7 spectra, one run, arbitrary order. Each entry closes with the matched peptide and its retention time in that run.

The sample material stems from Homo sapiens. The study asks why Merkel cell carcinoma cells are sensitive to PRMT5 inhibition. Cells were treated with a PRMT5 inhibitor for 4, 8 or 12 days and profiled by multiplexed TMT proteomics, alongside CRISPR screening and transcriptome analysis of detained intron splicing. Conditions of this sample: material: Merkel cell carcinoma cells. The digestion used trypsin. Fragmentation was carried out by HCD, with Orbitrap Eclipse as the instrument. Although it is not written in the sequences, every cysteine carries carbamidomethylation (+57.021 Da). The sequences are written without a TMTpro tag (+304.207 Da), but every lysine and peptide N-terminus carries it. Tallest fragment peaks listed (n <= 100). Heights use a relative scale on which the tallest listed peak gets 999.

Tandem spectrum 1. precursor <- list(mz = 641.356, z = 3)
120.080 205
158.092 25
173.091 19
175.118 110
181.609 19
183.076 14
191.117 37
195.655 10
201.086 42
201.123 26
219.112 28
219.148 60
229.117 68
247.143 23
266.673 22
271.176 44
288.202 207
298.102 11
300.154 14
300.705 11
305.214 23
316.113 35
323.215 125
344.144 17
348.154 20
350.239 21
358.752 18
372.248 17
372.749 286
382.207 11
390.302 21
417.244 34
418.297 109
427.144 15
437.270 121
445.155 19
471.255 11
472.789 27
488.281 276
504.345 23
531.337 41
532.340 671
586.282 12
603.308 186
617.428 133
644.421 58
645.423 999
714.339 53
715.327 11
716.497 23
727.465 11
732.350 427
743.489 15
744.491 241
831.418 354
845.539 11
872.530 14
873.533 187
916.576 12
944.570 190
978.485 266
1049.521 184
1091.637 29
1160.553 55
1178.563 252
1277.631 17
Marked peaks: 120.080 [imm(F)], 158.092 [y(1)-NH3], 173.091 [int EA-CO], 175.118 [y(1)], 183.076 [int EA-H2O], 191.117 [int AF-CO], 201.086 [int EA], 201.123 [int VE-CO], 219.112 [int AF], 219.148 [int FV-CO], 229.117 [int VE], 247.143 [int FV], 271.176 [y(2)-NH3], 288.202 [y(2)], 298.102 [int EDA-H2O], 300.154 [int VEA], 305.214 [cleaved tag], 316.113 [int EDA], 344.144 [int VED], 348.154 [int EAF], 390.302 [a(1)], 417.244 [y(3)], 418.297 [b(1)], 445.155 [int EDAE], 471.255 [y(4)-NH3], 488.281 [y(4)], 504.345 [a(2)], 532.340 [b(2)], 586.282 [y(5)-NH3], 603.308 [y(5)], 617.428 [a(3)], 645.423 [b(3)], 714.339 [y(6)-H2O], 715.327 [y(6)-NH3], 716.497 [a(4)], 727.465 [b(4)-NH3], 732.350 [y(6)], 744.491 [b(4)], 831.418 [y(7)], 845.539 [a(5)], 873.533 [b(5)], 916.576 [a(6)], 944.570 [b(6)], 978.485 [y(8)], 1049.521 [y(9)], 1091.637 [b(7)], 1160.553 [y(10)-H2O], 1178.563 [y(10)], 1277.631 [y(11)]
Likeliest peptide: LNLVEAFVEDAELR - very strong
Recorded at 86.5 min

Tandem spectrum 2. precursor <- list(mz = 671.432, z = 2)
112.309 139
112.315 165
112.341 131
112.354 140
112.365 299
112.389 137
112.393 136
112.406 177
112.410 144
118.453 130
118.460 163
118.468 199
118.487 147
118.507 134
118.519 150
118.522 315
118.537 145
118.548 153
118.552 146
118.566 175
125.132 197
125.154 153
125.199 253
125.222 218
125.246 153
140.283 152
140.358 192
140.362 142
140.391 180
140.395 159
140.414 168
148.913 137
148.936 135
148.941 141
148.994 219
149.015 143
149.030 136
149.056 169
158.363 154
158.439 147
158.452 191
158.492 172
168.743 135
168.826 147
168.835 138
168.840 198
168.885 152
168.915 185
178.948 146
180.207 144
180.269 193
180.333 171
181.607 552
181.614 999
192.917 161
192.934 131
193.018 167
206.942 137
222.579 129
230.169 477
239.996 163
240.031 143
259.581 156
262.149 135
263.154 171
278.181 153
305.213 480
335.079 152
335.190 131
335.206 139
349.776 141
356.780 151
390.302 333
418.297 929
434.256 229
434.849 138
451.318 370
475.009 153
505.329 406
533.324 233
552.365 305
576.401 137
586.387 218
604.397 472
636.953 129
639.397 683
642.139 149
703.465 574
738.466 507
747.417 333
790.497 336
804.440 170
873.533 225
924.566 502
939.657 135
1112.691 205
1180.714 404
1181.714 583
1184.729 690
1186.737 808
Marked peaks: 305.213 [cleaved tag], 390.302 [a(1)], 418.297 [b(1)], 451.318 [y(1)], 505.329 [b(2)], 552.365 [y(2)], 576.401 [a(3)], 586.387 [b(3)-H2O], 604.397 [b(3)], 639.397 [y(3)], 703.465 [b(4)], 738.466 [y(4)], 790.497 [b(5)], 873.533 [b(6)-H2O], 924.566 [y(6)]
Likeliest peptide: ISVVSTK - very strong
Recorded at 19.1 min

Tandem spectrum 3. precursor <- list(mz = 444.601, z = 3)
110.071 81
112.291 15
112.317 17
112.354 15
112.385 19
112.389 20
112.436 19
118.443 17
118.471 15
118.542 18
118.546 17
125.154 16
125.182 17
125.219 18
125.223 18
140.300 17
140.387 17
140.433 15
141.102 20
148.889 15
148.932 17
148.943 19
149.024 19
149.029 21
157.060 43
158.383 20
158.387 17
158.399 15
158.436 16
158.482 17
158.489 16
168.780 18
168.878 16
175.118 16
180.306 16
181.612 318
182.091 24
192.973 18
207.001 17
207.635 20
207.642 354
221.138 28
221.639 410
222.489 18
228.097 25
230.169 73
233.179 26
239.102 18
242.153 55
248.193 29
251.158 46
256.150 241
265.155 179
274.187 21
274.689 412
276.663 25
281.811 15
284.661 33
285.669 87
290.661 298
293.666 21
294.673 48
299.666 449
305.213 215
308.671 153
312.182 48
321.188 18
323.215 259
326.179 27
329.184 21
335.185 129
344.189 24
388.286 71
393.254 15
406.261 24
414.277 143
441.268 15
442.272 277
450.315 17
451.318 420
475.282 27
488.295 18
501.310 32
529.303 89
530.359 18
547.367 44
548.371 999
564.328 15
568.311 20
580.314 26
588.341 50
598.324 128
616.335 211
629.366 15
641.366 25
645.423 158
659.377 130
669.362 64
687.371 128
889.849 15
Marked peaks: 110.071 [imm(H)], 221.639 [b(1)^2+], 256.150 [b(2)-H2O^2+], 265.155 [b(2)^2+], 274.689 [y(2)^2+], 299.666 [b(3)-H2O^2+], 305.213 [cleaved tag], 308.671 [b(3)^2+], 323.215 [y(3)^2+], 335.185 [b(4)-H2O^2+], 344.189 [b(4)^2+], 414.277 [a(1)], 442.272 [b(1)], 451.318 [y(1)], 501.310 [a(2)], 529.303 [b(2)], 530.359 [y(2)-H2O], 548.371 [y(2)], 588.341 [a(3)], 598.324 [b(3)-H2O], 616.335 [b(3)], 645.423 [y(3)], 659.377 [a(4)], 669.362 [b(4)-H2O], 687.371 [b(4)]
Likeliest peptide: HSSAPPK - very strong
Recorded at 6.0 min

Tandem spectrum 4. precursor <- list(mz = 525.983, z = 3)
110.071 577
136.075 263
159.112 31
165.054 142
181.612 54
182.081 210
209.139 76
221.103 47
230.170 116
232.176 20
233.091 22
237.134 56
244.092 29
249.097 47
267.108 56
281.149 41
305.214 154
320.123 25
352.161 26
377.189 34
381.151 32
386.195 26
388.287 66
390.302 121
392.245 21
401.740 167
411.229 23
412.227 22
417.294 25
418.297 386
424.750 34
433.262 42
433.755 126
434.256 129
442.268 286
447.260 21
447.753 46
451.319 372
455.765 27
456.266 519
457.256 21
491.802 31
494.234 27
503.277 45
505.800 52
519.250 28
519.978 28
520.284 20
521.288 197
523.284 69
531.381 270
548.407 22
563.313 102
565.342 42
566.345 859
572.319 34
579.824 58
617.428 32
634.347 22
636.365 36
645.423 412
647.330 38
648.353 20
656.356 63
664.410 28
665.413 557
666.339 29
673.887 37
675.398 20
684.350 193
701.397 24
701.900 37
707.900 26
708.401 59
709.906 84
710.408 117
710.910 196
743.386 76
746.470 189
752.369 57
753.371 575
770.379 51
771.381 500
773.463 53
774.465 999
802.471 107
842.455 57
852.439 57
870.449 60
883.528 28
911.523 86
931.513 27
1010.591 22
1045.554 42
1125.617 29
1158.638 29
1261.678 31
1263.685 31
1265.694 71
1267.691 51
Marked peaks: 110.071 [imm(H)], 209.139 [int HV-CO], 237.134 [int HV], 244.092 [int NE], 249.097 [int EH-H2O], 267.108 [int EH], 305.214 [cleaved tag], 352.161 [int HVD], 381.151 [int NEH], 390.302 [a(1)], 401.740 [y(4)^2+], 418.297 [b(1)], 447.260 [b(5)-H2O^2+], 447.753 [b(5)-NH3^2+], 451.319 [y(1)], 456.266 [b(5)^2+], 457.256 [y(5)-H2O^2+], 494.234 [int INEH], 505.800 [b(6)^2+], 519.978 [parent-H2O^3+], 523.284 [y(6)^2+], 531.381 [b(2)], 563.313 [b(7)^2+], 566.345 [y(2)], 579.824 [y(7)^2+], 617.428 [a(3)], 645.423 [b(3)], 665.413 [y(3)], 746.470 [a(4)], 774.465 [b(4)], 802.471 [y(4)], 883.528 [a(5)], 911.523 [b(5)], 931.513 [y(5)], 1010.591 [b(6)], 1045.554 [y(6)], 1125.617 [b(7)], 1158.638 [y(7)]
Likeliest peptide: IINEHVDK - very strong
Recorded at 12.9 min

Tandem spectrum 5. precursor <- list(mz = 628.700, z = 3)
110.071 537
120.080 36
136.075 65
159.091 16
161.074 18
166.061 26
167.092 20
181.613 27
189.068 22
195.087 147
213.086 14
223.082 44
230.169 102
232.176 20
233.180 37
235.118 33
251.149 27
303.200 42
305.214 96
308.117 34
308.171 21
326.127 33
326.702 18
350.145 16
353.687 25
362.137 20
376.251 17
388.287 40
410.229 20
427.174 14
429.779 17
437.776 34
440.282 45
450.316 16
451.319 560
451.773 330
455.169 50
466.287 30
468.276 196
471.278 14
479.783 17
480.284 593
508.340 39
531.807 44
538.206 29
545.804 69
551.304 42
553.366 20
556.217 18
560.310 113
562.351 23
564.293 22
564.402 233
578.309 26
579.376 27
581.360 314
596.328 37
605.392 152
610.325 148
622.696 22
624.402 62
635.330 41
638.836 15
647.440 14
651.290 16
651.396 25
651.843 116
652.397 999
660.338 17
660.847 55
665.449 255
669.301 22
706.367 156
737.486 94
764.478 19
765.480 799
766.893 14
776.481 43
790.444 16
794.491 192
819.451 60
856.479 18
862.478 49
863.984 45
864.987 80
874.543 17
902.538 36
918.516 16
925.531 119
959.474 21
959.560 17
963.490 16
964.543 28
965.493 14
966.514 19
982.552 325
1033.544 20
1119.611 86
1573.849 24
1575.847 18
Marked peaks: 110.071 [imm(H)], 136.075 [imm(Y)], 161.074 [int GM-CO], 167.092 [int HG-CO], 189.068 [int GM], 195.087 [int HG], 251.149 [int IH], 305.214 [cleaved tag], 308.171 [int IHG], 326.127 [int HGM], 362.137 [int MET], 440.282 [a(1)], 451.319 [y(1)], 451.773 [b(5)^2+], 455.169 [int HGME], 468.276 [b(1)], 471.278 [b(6)-H2O^2+], 480.284 [b(6)^2+], 545.804 [b(7)^2+], 551.304 [y(7)-H2O^2+], 553.366 [a(2)], 560.310 [y(7)^2+], 564.402 [y(2)], 581.360 [b(2)], 610.325 [b(8)^2+], 622.696 [parent-H2O^3+], 624.402 [a(3)], 647.440 [y(3)-H2O], 651.843 [b(9)-H2O^2+], 652.397 [b(3)], 660.847 [b(9)^2+], 665.449 [y(3)], 737.486 [a(4)], 765.480 [b(4)], 776.481 [y(4)-H2O], 794.491 [y(4)], 874.543 [a(5)], 902.538 [b(5)], 925.531 [y(5)], 959.560 [b(6)], 964.543 [y(6)-H2O], 982.552 [y(6)], 1119.611 [y(7)]
Likeliest peptide: YLAIHGMETLK - very strong
Recorded at 40.9 min

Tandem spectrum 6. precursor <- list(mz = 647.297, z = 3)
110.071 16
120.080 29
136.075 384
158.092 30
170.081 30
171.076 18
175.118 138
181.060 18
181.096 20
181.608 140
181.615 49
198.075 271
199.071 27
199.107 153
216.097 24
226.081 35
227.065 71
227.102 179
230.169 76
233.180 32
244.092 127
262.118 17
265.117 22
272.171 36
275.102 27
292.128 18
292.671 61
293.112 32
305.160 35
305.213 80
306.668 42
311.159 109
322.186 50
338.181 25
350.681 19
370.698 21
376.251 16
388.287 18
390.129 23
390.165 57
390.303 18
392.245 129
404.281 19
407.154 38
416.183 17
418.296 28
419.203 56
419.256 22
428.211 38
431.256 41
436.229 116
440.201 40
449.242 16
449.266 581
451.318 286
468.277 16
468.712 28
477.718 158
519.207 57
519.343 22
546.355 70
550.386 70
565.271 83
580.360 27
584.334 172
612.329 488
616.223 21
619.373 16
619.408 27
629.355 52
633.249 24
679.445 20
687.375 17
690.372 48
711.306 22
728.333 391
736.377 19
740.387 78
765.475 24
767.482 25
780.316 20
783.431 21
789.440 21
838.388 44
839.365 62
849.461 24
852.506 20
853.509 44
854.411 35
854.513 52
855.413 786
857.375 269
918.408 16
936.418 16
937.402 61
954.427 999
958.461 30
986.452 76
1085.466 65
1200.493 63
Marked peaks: 120.080 [imm(F)], 136.075 [imm(Y)], 158.092 [y(1)-NH3], 175.118 [y(1)], 199.107 [int PE-CO], 216.097 [int QD-CO], 227.102 [int PE], 244.092 [int QD], 262.118 [int NF], 265.117 [int EY-CO], 275.102 [int EY-H2O], 292.128 [int YQ], 293.112 [int EY], 305.160 [y(2)-NH3], 305.213 [cleaved tag], 322.186 [y(2)], 390.165 [int PEY], 392.245 [b(1)], 407.154 [int YQD], 419.203 [y(3)-NH3], 431.256 [b(2)-H2O], 436.229 [y(3)], 449.266 [b(2)], 468.712 [y(7)-H2O^2+], 477.718 [y(7)^2+], 519.207 [int PEYE], 565.271 [y(4)], 584.334 [a(3)], 612.329 [b(3)], 633.249 [int PEYEN], 711.306 [y(5)-NH3], 728.333 [y(5)], 740.387 [b(4)], 780.316 [int PEYENF], 838.388 [b(5)-NH3], 839.365 [y(6)-H2O], 855.413 [b(5)], 857.375 [y(6)], 936.418 [y(7)-H2O], 937.402 [y(7)-NH3], 954.427 [y(7)], 958.461 [a(6)], 986.452 [b(6)], 1085.466 [y(8)], 1200.493 [y(9)]
Likeliest peptide: SGYQDMPEYENFR - very strong
Recorded at 19.9 min

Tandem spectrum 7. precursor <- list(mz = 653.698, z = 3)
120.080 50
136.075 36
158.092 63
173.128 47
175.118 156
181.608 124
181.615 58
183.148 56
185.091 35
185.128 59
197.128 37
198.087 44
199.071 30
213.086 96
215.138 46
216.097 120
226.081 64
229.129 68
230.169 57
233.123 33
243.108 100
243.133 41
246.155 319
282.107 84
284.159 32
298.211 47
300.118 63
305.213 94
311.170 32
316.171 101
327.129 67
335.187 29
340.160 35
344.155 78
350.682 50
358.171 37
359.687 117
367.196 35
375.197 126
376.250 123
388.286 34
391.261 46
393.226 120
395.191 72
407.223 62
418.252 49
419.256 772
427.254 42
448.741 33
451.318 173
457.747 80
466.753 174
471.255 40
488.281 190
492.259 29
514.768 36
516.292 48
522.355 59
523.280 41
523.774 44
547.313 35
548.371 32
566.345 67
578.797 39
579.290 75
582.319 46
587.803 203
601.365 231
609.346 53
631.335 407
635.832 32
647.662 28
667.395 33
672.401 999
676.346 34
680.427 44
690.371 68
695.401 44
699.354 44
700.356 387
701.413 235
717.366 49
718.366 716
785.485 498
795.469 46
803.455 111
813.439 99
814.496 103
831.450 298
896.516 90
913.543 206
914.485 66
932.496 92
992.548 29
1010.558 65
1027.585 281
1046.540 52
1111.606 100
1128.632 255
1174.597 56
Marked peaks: 158.092 [y(1)-NH3], 175.118 [y(1)], 185.091 [int PD-CO], 185.128 [int IA], 197.128 [int IT-H2O], 198.087 [int TN-H2O], 213.086 [int PD], 215.138 [int IT], 216.097 [int TN], 229.129 [y(2)-NH3], 243.108 [int NQ], 243.133 [int LE], 246.155 [y(2)], 282.107 [int PDS-H2O], 298.211 [int IAL], 300.118 [int PDS], 305.213 [cleaved tag], 344.155 [int TNQ], 358.171 [y(3)-NH3], 375.197 [y(3)], 391.261 [a(1)], 419.256 [b(1)], 427.254 [int ALLE], 471.255 [y(4)-NH3], 488.281 [y(4)], 601.365 [y(5)], 631.335 [b(3)], 672.401 [y(6)], 690.371 [a(4)], 700.356 [b(4)-H2O], 718.366 [b(4)], 785.485 [y(7)], 803.455 [a(5)], 813.439 [b(5)-H2O], 831.450 [b(5)], 896.516 [y(8)-NH3], 913.543 [y(8)], 914.485 [b(6)-H2O], 932.496 [b(6)], 1010.558 [y(9)-NH3], 1027.585 [y(9)], 1046.540 [b(7)], 1111.606 [y(10)-NH3], 1128.632 [y(10)], 1174.597 [b(8)]
Likeliest peptide: NPDSITNQIALLEAR - very strong
Recorded at 53.4 min